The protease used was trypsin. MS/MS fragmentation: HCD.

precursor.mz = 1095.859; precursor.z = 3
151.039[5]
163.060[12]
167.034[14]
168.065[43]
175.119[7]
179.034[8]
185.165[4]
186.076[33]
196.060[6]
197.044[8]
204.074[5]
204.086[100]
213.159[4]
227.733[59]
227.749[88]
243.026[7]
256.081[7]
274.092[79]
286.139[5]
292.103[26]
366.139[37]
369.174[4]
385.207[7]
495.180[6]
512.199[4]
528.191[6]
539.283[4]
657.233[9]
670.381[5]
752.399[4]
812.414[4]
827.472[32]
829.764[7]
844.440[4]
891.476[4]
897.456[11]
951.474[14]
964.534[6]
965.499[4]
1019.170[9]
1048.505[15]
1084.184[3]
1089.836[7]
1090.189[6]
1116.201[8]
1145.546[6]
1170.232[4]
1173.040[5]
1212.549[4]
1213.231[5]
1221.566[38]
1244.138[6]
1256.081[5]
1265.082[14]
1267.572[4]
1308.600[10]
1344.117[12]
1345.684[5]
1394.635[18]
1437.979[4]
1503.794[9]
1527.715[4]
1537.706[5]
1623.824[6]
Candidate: VLDGLTASSPGSGSSSGSN[+0.9840]SGGAGSGSVHPGGTAGVLR [medium, 80%]
Precursor neutral mass: 3284.555 Da
Peaks accounted for: y1 175.119, y9 827.472, y10 964.534, y19 1623.824, y19++ 812.414, y28++ 1173.040, y29++ 1221.566, y30++ 1265.082, y31++ 1308.600, y32++ 1344.117, y33++ 1394.635, b2 213.159, b4 385.207, b7 670.381, b9 844.440, y29-H2O++ 1212.549, y30-H2O++ 1256.081, a2 185.165, prec-NH3+++ 1090.189, LDG internal 286.139